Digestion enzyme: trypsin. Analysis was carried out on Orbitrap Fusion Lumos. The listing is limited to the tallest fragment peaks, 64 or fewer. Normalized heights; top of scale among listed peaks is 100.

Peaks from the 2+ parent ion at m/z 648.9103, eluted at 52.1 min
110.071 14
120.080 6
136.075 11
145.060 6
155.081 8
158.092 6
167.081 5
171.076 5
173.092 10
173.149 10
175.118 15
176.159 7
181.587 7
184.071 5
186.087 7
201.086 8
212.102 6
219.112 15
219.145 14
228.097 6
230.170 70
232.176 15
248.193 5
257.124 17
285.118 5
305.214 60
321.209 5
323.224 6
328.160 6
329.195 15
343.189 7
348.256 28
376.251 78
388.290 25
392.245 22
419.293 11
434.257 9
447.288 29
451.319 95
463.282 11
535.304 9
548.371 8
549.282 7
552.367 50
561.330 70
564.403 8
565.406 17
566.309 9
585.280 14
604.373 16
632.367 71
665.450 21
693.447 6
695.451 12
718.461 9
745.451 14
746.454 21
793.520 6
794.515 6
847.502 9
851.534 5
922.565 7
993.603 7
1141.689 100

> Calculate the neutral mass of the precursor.
1295.806 Da, i.e. (m/z − 1.00728) × 2.

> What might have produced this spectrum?
(+304.21)-AANAITK(+304.21), 99%

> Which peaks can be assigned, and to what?
y(1) 451.319; y(2) 552.367; y(3) 665.450; b(1) 376.251; b(2) 447.288; b(3) 561.330; b(4) 632.367; b(5) 745.451; a(1) 348.256; a(2) 419.293; a(4) 604.373; internal ANA 257.124; cleaved tag 305.214